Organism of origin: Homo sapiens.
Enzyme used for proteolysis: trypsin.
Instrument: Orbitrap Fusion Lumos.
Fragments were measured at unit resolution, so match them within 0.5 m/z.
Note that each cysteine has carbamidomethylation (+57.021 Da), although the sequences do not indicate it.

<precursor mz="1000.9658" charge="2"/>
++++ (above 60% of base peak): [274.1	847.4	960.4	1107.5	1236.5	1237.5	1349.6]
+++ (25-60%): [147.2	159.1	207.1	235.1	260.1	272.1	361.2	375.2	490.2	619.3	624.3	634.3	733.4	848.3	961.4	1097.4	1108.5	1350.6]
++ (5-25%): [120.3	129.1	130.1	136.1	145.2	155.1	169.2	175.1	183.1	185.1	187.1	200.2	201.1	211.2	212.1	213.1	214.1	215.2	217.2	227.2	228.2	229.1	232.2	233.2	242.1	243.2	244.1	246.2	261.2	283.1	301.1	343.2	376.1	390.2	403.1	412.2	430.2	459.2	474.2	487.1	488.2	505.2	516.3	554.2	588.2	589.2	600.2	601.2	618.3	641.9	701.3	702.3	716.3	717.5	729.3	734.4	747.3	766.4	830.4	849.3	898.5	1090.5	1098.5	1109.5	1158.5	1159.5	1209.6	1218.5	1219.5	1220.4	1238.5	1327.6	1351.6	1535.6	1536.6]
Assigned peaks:
129.1	y1-H2O
147.2	y1
159.1	W immonium
207.1	a2
217.2	b2-H2O
235.1	b2
242.1	y2-H2O
243.2	y2-NH3
260.1	y2
274.1	b3-H2O
361.2	b4-H2O
375.2	y3
490.2	y4
554.2	y9²⁺
601.2	y5-H2O
619.3	y5
624.3	a6
634.3	b6-H2O
716.3	y6-NH3
733.4	y6
734.4	y6 M+1
747.3	b7-H2O
830.4	y7-NH3
847.4	y7
848.3	y7 M+1
960.4	y8
961.4	y8 M+1
1090.5	y9-NH3
1107.5	y9
1108.5	y9 M+1
1218.5	y10-H2O
1236.5	y10
1237.5	y10 M+1
1349.6	y11
1350.6	y11 M+1
1535.6	y12
1536.6	y12 M+1
Best hit: FSGSSWIEFLNNEDDLK
Certainty: very high, 99%
Chemical formula: C90H129N21O31; Theoretical neutral mass: 1999.9163 Da; Intensity explained: 55%; Bond coverage: 13 of 16; Species: Homo sapiens; Observed mass: 1999.917 Da; Stretches of unproven order: F1-S2, G3-S5